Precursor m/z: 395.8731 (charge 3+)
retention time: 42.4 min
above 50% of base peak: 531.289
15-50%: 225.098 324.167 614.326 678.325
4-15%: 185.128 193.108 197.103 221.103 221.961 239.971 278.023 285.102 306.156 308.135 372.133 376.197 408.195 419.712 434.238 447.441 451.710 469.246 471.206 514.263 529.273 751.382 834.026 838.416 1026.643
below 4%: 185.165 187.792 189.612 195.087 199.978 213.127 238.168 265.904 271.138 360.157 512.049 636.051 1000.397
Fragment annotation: y4 434.238, y5 531.289, y6 678.325, y7 2+ 408.195, y8 2+ 451.710, b2 185.128, y5-NH3 514.263, y6-CH4SO 614.326, y7-CH4SO 751.382, y7-CH4SO 2+ 376.197, y8-CH4SO 838.416, y8-CH4SO 2+ 419.712, internal-VSH-H2O 306.156, internal-VSH 324.167, internal-SHM[Oxidation] 372.133, internal-VSHM[Oxidation] 471.206
Hits:
1. AIVSHM[Oxidation]PGTTR - 0.99
Modified residues: oxidation on M6
Bond coverage: 6 of 10
Source protein: tRNA modification GTPase MnmE (mnmE, Q8KAS1)
Protein positions: 256-266
Taxon: Chlorobaculum tepidum
Stretches of unproven order: A1-I2, G8-R11

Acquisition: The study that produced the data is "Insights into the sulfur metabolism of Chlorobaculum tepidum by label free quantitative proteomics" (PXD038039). Sample origin: Chlorobaculum tepidum TLS. Label-free proteomics of the green sulfur bacterium Chlorobaculum tepidum at different metabolic states: sulfur production (10 h), start (20 h) and end (40 h) of sulfur consumption after incubation. Whole cell lysates and purified extracellular sulfur globules were analysed. The peptides result from digestion with trypsin. Which fragmentation method? HCD.